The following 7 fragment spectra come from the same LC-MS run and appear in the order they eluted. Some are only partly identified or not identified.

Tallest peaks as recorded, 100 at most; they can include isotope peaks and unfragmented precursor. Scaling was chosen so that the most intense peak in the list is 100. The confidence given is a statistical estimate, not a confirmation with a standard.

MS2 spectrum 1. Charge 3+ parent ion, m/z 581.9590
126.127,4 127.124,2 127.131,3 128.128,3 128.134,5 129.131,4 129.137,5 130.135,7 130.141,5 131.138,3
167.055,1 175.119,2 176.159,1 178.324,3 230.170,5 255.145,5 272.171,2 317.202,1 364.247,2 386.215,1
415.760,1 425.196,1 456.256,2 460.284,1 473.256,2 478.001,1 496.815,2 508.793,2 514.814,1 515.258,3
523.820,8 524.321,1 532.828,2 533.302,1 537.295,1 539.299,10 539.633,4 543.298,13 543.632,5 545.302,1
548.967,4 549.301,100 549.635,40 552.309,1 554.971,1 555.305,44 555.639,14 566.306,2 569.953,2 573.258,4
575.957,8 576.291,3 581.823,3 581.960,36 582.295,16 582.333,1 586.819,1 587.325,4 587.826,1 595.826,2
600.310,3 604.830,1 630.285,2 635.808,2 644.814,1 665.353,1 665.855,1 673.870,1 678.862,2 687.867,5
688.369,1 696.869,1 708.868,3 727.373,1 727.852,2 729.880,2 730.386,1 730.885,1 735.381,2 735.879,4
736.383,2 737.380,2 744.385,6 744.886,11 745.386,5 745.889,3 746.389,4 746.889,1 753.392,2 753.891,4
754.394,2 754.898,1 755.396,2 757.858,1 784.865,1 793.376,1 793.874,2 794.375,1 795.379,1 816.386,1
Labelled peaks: 175.12 [y_1 +R], 272.17 [y_2 +P], 456.26 [y_4 +PS], 600.31 [y_6 +GS], 816.39 [y_8 +SE], 587.33 [y_9++ +K(+229.16)], 317.20 [b_1 +(+229.16)-S], 644.81 [b_8++], 255.15 [y_2-NH3], 665.35 [y_11-H3PO4++], 473.26 [b_3-H3PO4], 415.76 [b_4-H3PO4++], 552.31 [b_7-H3PO4++], 595.83 [b_8-H3PO4++], 635.81 [b_8-H2O++], 687.87 [b_10-H3PO4++], 727.85 [b_10-H2O++], 549.30 [precursor-H3PO4+++], 575.96 [precursor-H2O+++], 581.96 [precursor+++], 230.17 [tag ion], 126.13 [reporter ion], 127.12 [reporter ion], 127.13 [reporter ion], 128.13 [reporter ion], 128.13 [reporter ion], 129.13 [reporter ion], 129.14 [reporter ion], 130.14 [reporter ion], 130.14 [reporter ion], 131.14 [reporter ion], 549.64 [precursor-H3PO4+++ M+1], 576.29 [precursor-H2O+++ M+1], 582.30 [precursor+++ M+1], 587.83 [y_9++ M+1], 665.86 [y_11-H3PO4++ M+1], 688.37 [b_10-H3PO4++ M+1]
Assignment: (+229.16)-SSS(+79.97)K(+229.16)SEGSPSPR (55%) / (+229.16)-SS(+79.97)SK(+229.16)SEGSPSPR (45%)
These differ only in where the modification sits.

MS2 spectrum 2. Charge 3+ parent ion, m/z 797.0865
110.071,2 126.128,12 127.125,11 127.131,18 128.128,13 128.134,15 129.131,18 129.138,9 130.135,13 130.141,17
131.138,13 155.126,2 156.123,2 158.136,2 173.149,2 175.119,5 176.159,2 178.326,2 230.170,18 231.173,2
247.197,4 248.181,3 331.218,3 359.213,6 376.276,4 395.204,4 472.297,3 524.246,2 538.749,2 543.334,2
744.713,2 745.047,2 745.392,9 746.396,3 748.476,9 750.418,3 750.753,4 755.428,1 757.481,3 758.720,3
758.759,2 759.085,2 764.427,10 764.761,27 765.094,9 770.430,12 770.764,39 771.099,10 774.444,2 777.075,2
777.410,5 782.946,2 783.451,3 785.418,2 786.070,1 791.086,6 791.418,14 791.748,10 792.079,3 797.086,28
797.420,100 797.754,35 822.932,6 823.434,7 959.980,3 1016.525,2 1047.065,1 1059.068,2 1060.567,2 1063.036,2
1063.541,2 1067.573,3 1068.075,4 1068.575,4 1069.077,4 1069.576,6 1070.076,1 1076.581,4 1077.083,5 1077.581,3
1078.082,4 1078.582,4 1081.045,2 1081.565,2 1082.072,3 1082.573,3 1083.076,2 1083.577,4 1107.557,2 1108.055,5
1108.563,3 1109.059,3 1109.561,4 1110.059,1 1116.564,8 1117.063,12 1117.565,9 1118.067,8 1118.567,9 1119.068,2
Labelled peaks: 175.12 [y_1 +R], 395.20 [y_3 +GY], 524.25 [y_4 +E], 822.93 [y_8++], 359.21 [b_1 +(+229.16)-E], 472.30 [b_2 +I], 543.33 [b_3 +A], 745.39 [b_5 +SD], 331.22 [a_1], 764.43 [precursor-H3PO4+++], 791.09 [precursor-H2O+++], 797.09 [precursor+++], 230.17 [tag ion], 126.13 [reporter ion], 127.13 [reporter ion], 127.13 [reporter ion], 128.13 [reporter ion], 128.13 [reporter ion], 129.13 [reporter ion], 129.14 [reporter ion], 130.14 [reporter ion], 130.14 [reporter ion], 131.14 [reporter ion], 231.17 [tag ion M+1], 746.40 [b_5 M+1], 791.42 [precursor-H2O+++ M+1], 791.75 [precursor-H2O+++ M+2], 792.08 [precursor-H2O+++ M+3], 823.43 [y_8++ M+1]
Assignment: (+229.16)-EIASDY(+79.97)K(+229.16)YK(+229.16)EGYR (70%) / (+229.16)-EIASDYK(+229.16)Y(+79.97)K(+229.16)EGYR (25%)
These differ only in where the modification sits.
Taxon: Mus musculus

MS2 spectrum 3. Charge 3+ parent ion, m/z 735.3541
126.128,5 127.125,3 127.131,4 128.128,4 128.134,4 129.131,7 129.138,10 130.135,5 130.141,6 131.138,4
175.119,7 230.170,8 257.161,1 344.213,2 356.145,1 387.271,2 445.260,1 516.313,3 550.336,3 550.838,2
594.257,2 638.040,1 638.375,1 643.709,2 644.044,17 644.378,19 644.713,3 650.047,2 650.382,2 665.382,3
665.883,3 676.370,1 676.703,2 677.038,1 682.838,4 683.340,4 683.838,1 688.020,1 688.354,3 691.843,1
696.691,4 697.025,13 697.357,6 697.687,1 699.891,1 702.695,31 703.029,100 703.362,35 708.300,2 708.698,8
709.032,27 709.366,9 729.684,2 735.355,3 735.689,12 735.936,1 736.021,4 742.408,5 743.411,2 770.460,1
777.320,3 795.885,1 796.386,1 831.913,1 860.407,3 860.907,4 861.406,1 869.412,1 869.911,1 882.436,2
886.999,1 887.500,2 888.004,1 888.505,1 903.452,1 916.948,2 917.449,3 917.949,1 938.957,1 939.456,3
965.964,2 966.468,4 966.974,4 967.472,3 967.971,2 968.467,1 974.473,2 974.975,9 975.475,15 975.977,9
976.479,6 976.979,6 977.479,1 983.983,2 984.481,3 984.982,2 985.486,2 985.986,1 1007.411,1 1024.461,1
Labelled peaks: 175.12 [y_1 +R], 387.27 [y_3 +LV], 516.31 [y_4 +E], 742.41 [y_6 +PE], 550.34 [y_7++ +K(+229.16)], 665.38 [y_9++ +TE], 344.21 [b_1 +(+229.16)-N], 445.26 [b_2 +T], 594.26 [b_3 +C(+45.99)], 708.30 [b_4 +N], 257.16 [y_2-NH3], 699.89 [y_10-H3PO4++], 777.32 [b_5-H3PO4], 1007.41 [b_7-H3PO4], 682.84 [b_8-H3PO4++], 795.89 [b_10-H3PO4++], 860.41 [b_11-H3PO4++], 916.95 [b_12-H3PO4++], 702.70 [precursor-H3PO4+++], 729.68 [precursor-NH3+++], 735.36 [precursor+++], 356.15 [PEE internal], 230.17 [tag ion], 126.13 [reporter ion], 127.13 [reporter ion], 127.13 [reporter ion], 128.13 [reporter ion], 128.13 [reporter ion], 129.13 [reporter ion], 129.14 [reporter ion], 130.14 [reporter ion], 130.14 [reporter ion], 131.14 [reporter ion], 550.84 [y_7++ M+1], 665.88 [y_9++ M+1], 683.34 [b_8-H3PO4++ M+1], 683.84 [b_8-H3PO4++ M+2], 743.41 [y_6 M+1], 796.39 [b_10-H3PO4++ M+1], 860.91 [b_11-H3PO4++ M+1], 861.41 [b_11-H3PO4++ M+2], 917.45 [b_12-H3PO4++ M+1], 917.95 [b_12-H3PO4++ M+2]
Assignment: (+229.16)-NTC(+45.99)NS(+79.97)TEK(+229.16)PEELVR (95%)
Modified residues: a TMT 6/10/11-plex tag on the N-terminus, methylthio (MMTS) blocking on C3, phosphorylation on S5 and a TMT 6/10/11-plex tag on K8
Precursor mass error: -0.7 ppm
Taxon: Mus musculus
Stretches of unproven order: T6-E7, P9-E10, L12-V13

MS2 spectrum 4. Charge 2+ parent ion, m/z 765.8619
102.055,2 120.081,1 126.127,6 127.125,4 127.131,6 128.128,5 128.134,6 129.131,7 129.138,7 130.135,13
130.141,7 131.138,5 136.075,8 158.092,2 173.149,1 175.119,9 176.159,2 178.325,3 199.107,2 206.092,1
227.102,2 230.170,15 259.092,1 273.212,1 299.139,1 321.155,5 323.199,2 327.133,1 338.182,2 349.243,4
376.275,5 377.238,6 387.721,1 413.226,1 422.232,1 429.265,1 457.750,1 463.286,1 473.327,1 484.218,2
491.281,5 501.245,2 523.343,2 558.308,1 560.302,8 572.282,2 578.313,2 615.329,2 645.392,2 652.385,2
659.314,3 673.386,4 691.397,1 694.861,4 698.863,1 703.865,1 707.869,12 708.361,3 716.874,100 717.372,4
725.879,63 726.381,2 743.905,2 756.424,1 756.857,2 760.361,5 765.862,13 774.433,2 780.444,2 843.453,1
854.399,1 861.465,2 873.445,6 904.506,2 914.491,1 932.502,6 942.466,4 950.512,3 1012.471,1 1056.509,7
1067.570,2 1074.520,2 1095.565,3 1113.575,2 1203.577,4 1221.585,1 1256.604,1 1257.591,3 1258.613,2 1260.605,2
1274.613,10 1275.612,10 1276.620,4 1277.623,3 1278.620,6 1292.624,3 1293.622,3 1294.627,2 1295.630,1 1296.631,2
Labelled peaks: 175.12 [y_1 +R], 338.18 [y_2 +Y], 501.25 [y_3 +Y], 572.28 [y_4 +A], 659.31 [y_5 +S], 760.36 [y_6 +T], 873.45 [y_7 +I], 377.24 [b_1 +(+229.16)-F], 491.28 [b_2 +N], 158.09 [y_1-NH3], 321.16 [y_2-NH3], 484.22 [y_3-NH3], 942.47 [y_8-H3PO4], 1056.51 [y_9-H3PO4], 560.30 [b_3-H3PO4], 673.39 [b_4-H3PO4], 774.43 [b_5-H3PO4], 854.40 [b_5-H2O], 861.47 [b_6-H3PO4], 932.50 [b_7-H3PO4], 1012.47 [b_7-H2O], 1095.57 [b_8-H3PO4], 349.24 [a_1], 463.29 [a_2], 716.87 [precursor-H3PO4++], 756.86 [precursor-H2O++], 765.86 [precursor++], 299.14 [YY-CO internal], 327.13 [YY internal], 120.08 [immonium F], 136.08 [immonium Y], 230.17 [tag ion], 126.13 [reporter ion], 127.13 [reporter ion], 127.13 [reporter ion], 128.13 [reporter ion], 128.13 [reporter ion], 129.13 [reporter ion], 129.14 [reporter ion], 130.14 [reporter ion], 130.14 [reporter ion], 131.14 [reporter ion], 717.37 [precursor-H3PO4++ M+1]
Assignment: (+229.16)-FNS(+79.97)ITSAYYR (98%)
Modified residues: a TMT 6/10/11-plex tag on the N-terminus and phosphorylation on S3
Precursor mass error: -1.7 ppm
Taxon: Mus musculus
Stretches of unproven order: none

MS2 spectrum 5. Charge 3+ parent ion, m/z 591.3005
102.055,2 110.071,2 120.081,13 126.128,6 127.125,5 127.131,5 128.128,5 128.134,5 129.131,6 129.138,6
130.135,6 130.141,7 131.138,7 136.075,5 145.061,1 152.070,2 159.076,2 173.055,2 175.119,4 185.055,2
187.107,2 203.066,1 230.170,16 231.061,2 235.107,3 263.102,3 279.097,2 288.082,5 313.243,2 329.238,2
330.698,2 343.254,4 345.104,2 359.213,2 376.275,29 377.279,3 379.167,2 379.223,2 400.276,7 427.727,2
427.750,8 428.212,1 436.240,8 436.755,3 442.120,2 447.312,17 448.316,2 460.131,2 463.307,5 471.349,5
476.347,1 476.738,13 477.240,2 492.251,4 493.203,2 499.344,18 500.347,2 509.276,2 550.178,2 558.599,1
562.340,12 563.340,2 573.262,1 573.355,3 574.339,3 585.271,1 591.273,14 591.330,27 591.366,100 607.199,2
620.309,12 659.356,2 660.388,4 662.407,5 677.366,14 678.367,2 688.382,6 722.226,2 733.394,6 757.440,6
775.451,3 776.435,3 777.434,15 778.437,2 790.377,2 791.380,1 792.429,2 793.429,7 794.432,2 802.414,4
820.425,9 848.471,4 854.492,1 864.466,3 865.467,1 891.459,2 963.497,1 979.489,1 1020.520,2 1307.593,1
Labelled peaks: 376.28 [y_1 +K(+229.16)], 463.31 [y_2 +S], 428.21 [y_5++ +PS(+79.97)Q], 476.74 [y_6++ +P], 379.17 [b_1 +(+229.16)-C(+45.99)], 492.25 [b_2 +L], 620.31 [b_3 +Q], 733.39 [b_4 +L], 820.43 [b_5 +S], 573.36 [y_3-H2O], 574.34 [y_3-NH3], 660.39 [y_4-H3PO4], 330.70 [y_4-H3PO4++], 757.44 [y_5-H3PO4], 379.22 [y_5-H3PO4++], 854.49 [y_6-H3PO4], 427.75 [y_6-H3PO4++], 802.41 [b_5-H2O], 792.43 [a_5], 230.17 [tag ion], 126.13 [reporter ion], 127.13 [reporter ion], 127.13 [reporter ion], 128.13 [reporter ion], 128.13 [reporter ion], 129.13 [reporter ion], 129.14 [reporter ion], 130.14 [reporter ion], 130.14 [reporter ion], 131.14 [reporter ion], 377.28 [y_1 M+1], 477.24 [y_6++ M+1]
Assignment: (+229.16)-C(+45.99)LQLSPPS(+79.97)QSK(+229.16) (99%)
Modified residues: a TMT 6/10/11-plex tag on the N-terminus, methylthio (MMTS) blocking on C1, phosphorylation on S8 and a TMT 6/10/11-plex tag on K11
Precursor mass error: -1.0 ppm
Taxon: Mus musculus
Stretches of unproven order: P7-Q9

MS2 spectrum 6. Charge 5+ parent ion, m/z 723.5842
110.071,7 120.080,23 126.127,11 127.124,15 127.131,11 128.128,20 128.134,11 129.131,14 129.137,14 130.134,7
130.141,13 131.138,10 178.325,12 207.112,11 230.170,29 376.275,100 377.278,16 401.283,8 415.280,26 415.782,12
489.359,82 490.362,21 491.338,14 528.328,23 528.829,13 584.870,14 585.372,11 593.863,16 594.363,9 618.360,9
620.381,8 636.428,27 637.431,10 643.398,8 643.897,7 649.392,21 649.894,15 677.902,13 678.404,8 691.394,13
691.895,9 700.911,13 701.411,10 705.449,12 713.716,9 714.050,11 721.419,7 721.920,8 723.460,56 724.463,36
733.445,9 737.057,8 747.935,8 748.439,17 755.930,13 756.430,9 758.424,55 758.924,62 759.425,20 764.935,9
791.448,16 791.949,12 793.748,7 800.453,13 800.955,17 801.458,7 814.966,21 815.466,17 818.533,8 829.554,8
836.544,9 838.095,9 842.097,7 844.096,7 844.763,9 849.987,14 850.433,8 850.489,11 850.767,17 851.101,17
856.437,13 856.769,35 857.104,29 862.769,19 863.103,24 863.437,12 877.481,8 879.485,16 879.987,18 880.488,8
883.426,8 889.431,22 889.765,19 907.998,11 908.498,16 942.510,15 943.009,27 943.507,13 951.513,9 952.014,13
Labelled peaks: 376.28 [y_1 +K(+229.16)], 489.36 [y_2 +I], 636.43 [y_3 +F], 829.55 [b_3 +(+229.16)-K(+229.16)IE], 415.28 [b_3++], 528.33 [b_5++ +PE], 584.87 [b_6++ +L], 649.39 [b_7++ +E], 677.90 [b_8++ +G], 721.42 [b_9++ +S], 764.94 [b_10++ +S], 800.45 [b_11++ +A], 849.99 [b_12++ +V], 713.72 [b_16+++], 705.45 [y_4-H3PO4], 818.53 [y_5-H3PO4], 755.93 [b_10-H2O++], 791.45 [b_11-H2O++], 110.07 [immonium H], 120.08 [immonium F], 230.17 [tag ion], 126.13 [reporter ion], 127.12 [reporter ion], 127.13 [reporter ion], 128.13 [reporter ion], 128.13 [reporter ion], 129.13 [reporter ion], 129.14 [reporter ion], 130.13 [reporter ion], 130.14 [reporter ion], 131.14 [reporter ion], 377.28 [y_1 M+1], 415.78 [b_3++ M+1], 490.36 [y_2 M+1], 528.83 [b_5++ M+1], 585.37 [b_6++ M+1], 637.43 [y_3 M+1], 649.89 [b_7++ M+1], 678.40 [b_8++ M+1], 714.05 [b_16+++ M+1], 721.92 [b_9++ M+1], 756.43 [b_10-H2O++ M+1], 791.95 [b_11-H2O++ M+1], 800.96 [b_11++ M+1], 801.46 [b_11++ M+2], 850.49 [b_12++ M+1]
Assignment: (+229.16)-K(+229.16)IEPELEGSSAVTSHDSSTNGLIS(+79.97)FIK(+229.16) (50%) / (+229.16)-K(+229.16)IEPELEGSSAVTSHDS(+79.97)STNGLISFIK(+229.16) (15%) / (+229.16)-K(+229.16)IEPELEGSSAVTSHDSS(+79.97)TNGLISFIK(+229.16) (10%) / (+229.16)-K(+229.16)IEPELEGSSAVTS(+79.97)HDSSTNGLISFIK(+229.16) (10%)
These differ only in where the modification sits.
Taxon: Mus musculus

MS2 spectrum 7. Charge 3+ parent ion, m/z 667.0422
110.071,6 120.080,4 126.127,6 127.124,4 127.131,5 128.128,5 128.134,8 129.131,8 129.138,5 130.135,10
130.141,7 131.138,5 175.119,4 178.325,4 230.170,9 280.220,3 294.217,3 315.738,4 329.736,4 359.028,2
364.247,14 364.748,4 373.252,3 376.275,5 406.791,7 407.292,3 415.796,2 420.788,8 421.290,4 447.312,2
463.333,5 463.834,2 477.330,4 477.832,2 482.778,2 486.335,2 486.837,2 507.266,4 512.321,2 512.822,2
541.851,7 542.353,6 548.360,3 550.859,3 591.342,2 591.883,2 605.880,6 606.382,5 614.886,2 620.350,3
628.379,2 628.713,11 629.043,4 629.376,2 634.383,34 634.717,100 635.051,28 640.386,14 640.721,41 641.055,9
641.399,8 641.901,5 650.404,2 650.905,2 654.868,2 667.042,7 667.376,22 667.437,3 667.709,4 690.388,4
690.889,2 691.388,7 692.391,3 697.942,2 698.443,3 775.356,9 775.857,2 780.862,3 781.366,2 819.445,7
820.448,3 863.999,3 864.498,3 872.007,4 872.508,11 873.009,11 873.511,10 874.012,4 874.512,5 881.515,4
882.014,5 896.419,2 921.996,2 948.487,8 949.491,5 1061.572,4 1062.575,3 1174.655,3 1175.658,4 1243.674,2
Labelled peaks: 175.12 [y_1 +R], 507.27 [y_4 +FNA], 620.35 [y_5 +L], 691.39 [y_6 +A], 819.45 [y_7 +Q], 948.49 [y_8 +E], 1061.57 [y_9 +L], 1174.66 [y_10 +L], 294.22 [b_1++ +(+229.16)-K(+229.16)], 329.74 [b_2++ +A], 654.87 [b_7++], 690.39 [b_8++ +A], 1243.67 [y_11-H3PO4], 364.25 [b_3-H3PO4++], 420.79 [b_4-H3PO4++], 477.33 [b_5-H3PO4++], 541.85 [b_6-H3PO4++], 605.88 [b_7-H3PO4++], 641.40 [b_8-H3PO4++], 697.94 [b_9-H3PO4++], 634.38 [precursor-H3PO4+++], 667.04 [precursor+++], 120.08 [immonium F], 230.17 [tag ion], 126.13 [reporter ion], 127.12 [reporter ion], 127.13 [reporter ion], 128.13 [reporter ion], 128.13 [reporter ion], 129.13 [reporter ion], 129.14 [reporter ion], 130.14 [reporter ion], 130.14 [reporter ion], 131.14 [reporter ion], 364.75 [b_3-H3PO4++ M+1], 421.29 [b_4-H3PO4++ M+1], 477.83 [b_5-H3PO4++ M+1], 542.35 [b_6-H3PO4++ M+1], 606.38 [b_7-H3PO4++ M+1], 641.90 [b_8-H3PO4++ M+1], 690.89 [b_8++ M+1], 692.39 [y_6 M+1], 698.44 [b_9-H3PO4++ M+1], 820.45 [y_7 M+1], 949.49 [y_8 M+1], 1062.58 [y_9 M+1], 1175.66 [y_10 M+1]
Assignment: (+229.16)-K(+229.16)AS(+79.97)LLEQALFNAR (99%)
Modified residues: a TMT 6/10/11-plex tag on the N-terminus, a TMT 6/10/11-plex tag on K1 and phosphorylation on S3
Precursor mass error: -1.1 ppm
Taxon: Mus musculus
Stretches of unproven order: F10-A12

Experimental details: The sample material stems from Mus musculus. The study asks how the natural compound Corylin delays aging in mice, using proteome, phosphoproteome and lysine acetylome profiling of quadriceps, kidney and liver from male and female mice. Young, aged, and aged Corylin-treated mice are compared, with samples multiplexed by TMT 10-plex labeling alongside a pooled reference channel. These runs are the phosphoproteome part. The sample: strain: C57BL/6J; material: quadriceps muscle; extract: TiO2 phosphopeptide enrichment (acetyl-lysine flow-through); sex: female; mixed groups: young, aged, aged + Corylin, pooled reference. Digested with trypsin. Measurements were performed with Orbitrap Fusion Lumos as the instrument.